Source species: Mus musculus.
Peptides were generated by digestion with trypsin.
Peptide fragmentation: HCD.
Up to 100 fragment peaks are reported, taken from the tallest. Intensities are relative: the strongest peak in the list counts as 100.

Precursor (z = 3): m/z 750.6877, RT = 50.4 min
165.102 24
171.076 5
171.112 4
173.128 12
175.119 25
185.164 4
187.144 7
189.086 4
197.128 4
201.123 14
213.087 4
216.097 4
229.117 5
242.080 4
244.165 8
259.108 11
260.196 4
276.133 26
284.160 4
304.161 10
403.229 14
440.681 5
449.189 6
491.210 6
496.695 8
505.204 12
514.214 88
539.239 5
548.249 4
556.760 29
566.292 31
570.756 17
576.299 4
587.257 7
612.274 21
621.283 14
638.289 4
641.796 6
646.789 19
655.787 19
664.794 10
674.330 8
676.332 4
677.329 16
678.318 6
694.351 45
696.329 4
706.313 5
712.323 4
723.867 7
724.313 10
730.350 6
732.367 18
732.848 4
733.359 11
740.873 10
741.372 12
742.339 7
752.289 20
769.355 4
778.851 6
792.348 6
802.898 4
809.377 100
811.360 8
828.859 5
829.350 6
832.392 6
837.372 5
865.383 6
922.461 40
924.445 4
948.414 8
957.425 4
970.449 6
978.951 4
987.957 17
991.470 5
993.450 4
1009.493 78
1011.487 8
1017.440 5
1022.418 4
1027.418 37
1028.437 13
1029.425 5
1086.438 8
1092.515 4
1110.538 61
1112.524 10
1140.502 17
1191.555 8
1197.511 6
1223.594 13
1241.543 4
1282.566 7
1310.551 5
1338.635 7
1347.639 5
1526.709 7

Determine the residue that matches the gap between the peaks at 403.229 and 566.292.
The spacing comes out at 163.063. That corresponds to tyrosine (Y), residue mass 163.063.

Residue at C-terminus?
Arginine [R].

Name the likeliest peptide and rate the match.
* FQSSHHSTDITSLDQYVER (prob. 99%)

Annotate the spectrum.
175.119 y1, 304.161 y2, 403.229 y3, 566.292 y4, 694.351 y5, 809.377 y6, 922.461 y7, 1009.493 y8, 1110.538 y9, 832.392 y14++, 987.957 y17++, 276.133 b2, 587.257 b5, 724.313 b6, 1027.418 b9, 514.214 b9++, 1140.502 b10, 570.756 b10++, 1241.543 b11, 621.283 b11++, 664.794 b12++, 778.851 b14++, 677.329 y5-NH3, 792.348 y6-NH3, 978.951 y17-H2O++, 259.108 b2-NH3, 505.204 b9-H2O++, 612.274 b11-H2O++, 655.787 b12-H2O++, 171.076 ST-H2O internal, 173.128 SL-CO internal, 189.086 ST internal, 201.123 SL internal, 216.097 QS internal, 229.117 DI internal, 449.189 SSHH internal

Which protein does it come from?
Endoplasmin (Hsp90b1, P08113), residues 512 to 530.

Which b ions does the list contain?
b2, b5, b6, b9, b10, b11, b12 and b14.

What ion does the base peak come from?
m/z 809.377 is identified as y6, representing the last 6 residues (DQYVER), charge 1+.